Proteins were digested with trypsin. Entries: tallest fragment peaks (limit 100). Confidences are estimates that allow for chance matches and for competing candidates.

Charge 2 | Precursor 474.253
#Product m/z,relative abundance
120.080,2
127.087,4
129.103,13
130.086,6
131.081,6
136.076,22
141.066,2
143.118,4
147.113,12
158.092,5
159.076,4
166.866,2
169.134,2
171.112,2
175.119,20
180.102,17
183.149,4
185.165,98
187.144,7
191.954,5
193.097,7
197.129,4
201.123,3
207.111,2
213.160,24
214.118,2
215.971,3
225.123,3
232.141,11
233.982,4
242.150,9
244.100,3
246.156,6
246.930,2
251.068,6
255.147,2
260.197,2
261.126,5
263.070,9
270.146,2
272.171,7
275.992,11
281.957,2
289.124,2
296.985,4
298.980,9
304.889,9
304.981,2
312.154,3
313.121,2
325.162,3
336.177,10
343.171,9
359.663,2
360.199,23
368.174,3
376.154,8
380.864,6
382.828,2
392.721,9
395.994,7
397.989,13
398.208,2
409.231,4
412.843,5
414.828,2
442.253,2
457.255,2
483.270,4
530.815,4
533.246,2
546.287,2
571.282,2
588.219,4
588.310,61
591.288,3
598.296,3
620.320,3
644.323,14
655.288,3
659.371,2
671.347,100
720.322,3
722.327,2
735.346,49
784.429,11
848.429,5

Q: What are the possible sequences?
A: VIM[+15.9949]DIQGR [99%]

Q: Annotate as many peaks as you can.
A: {"158.09": "y1-NH3", "175.12": "y1", "185.17": "a2", "213.16": "b2", "232.14": "y2", "336.18": "y6-CH4SO²⁺", "343.17": "y3-NH3", "359.66": "y6-NH3²⁺", "360.20": "b3", "368.17": "y6²⁺", "376.15": "int IM[+15.9949]D", "442.25": "parent-CH4SO²⁺", "571.28": "y5-NH3", "588.31": "b5", "671.35": "y6-CH4SO", "735.35": "y6", "784.43": "y7-CH4SO", "848.43": "y7"}